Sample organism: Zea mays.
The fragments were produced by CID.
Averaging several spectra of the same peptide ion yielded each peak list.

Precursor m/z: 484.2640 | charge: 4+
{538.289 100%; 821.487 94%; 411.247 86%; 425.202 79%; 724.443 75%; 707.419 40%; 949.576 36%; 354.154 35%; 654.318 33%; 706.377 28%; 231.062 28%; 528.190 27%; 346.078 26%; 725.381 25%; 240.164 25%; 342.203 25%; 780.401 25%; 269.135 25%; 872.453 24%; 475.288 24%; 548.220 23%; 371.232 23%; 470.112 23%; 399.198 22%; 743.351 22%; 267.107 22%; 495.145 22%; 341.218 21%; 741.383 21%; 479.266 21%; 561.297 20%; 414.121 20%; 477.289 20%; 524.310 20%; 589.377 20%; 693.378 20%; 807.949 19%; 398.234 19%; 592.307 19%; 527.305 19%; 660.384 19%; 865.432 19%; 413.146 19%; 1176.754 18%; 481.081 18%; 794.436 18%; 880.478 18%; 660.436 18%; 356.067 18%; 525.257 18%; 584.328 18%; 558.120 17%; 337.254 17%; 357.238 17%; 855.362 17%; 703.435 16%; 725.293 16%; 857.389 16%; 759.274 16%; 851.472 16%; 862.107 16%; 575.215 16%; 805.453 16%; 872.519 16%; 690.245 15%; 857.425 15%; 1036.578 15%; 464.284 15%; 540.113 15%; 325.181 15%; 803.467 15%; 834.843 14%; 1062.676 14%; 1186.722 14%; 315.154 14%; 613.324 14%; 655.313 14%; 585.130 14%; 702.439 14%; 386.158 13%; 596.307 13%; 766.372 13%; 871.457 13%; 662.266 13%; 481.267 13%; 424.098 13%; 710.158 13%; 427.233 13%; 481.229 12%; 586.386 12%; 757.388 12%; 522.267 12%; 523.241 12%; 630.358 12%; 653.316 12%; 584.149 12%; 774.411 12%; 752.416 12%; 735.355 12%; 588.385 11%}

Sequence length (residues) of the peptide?
Its length is 17 residues.

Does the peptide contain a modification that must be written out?
No modification to report.

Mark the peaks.
371.23 y_3
724.44 y_6
821.49 y_7
411.25 y_7^2+
949.58 y_8
475.29 y_8^2+
1062.68 y_9
588.39 y_10^2+
702.44 y_12^2+
759.27 b_7
654.32 b_12^2+
880.48 b_16^2+
707.42 y_6-NH3
807.95 y_14-H2O^2+
855.36 b_8-NH3
871.46 b_16-H2O^2+
342.20 int DLL
346.08 int DDD

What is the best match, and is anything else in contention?
ADDDNDLLLKPPQKPVR
Match probability: 99%

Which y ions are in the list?
y3, y6, y7, y8, y9, y10 and y12.

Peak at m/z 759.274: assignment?
m/z: 759.274 | Ion: b_7 | Description: the first 7 residues (ADDDNDL), charge 1+

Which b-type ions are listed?
b7, b12 and b16.